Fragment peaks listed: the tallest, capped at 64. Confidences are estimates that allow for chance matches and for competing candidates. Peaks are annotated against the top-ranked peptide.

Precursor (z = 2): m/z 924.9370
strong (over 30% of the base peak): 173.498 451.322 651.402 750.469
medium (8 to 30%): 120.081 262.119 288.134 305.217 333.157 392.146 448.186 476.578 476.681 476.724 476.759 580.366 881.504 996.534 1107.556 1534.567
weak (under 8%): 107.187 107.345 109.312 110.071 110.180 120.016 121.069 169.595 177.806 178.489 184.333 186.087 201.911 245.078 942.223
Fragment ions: 651.40: y3, 750.47: y4, 451.32: y1, 120.08: Imm-F, 262.12: b2, 580.37: y2, 392.15: internal-DEF, 1107.56: y7-H2O, 305.22: tag ion, 448.19: b4, 333.16: b3, 996.53: y6, 881.50: y5, 245.08: internal-DE, 186.09: internal-NA
Top hit: FNADEFEDMVAEK[TMTpro] (prob. 0.99)
Mods: a TMTpro tag on K13
Precursor error: +1.2 ppm
Intensity explained: 55%
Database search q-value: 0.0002
Precursor neutral mass: 1847.859 Da

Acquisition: The sample comes from Mus musculus. Proteins were proteolysed with trypsin. Measured on Orbitrap Fusion (HCD).